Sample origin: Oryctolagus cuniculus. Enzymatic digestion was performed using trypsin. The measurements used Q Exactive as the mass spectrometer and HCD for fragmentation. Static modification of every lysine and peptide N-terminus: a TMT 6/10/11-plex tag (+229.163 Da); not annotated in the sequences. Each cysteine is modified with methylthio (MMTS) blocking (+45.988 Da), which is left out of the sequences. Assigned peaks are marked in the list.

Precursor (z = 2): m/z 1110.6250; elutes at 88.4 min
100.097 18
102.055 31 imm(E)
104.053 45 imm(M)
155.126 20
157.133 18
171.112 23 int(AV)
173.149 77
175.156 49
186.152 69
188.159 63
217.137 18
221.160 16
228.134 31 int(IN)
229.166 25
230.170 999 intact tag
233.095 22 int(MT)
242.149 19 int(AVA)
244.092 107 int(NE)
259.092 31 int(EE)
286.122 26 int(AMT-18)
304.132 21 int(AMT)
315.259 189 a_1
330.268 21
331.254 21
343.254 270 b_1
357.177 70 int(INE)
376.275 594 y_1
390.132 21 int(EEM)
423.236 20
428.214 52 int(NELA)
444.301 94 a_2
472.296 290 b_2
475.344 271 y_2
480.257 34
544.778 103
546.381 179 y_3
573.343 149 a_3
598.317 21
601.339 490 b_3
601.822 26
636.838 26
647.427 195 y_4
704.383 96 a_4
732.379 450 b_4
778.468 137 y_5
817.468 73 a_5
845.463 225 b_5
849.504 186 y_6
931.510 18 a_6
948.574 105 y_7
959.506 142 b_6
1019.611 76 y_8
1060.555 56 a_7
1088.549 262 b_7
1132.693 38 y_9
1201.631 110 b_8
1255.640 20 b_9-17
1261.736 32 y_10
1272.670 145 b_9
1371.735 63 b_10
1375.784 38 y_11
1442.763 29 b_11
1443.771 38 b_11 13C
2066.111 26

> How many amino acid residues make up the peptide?
The peptide is 16 residues long.

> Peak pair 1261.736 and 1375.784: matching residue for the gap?
The separation is 114.048, consistent with asparagine (N) at residue mass 114.043.

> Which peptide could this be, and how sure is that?
#1 LEEMINELAVAMTAVK - 99%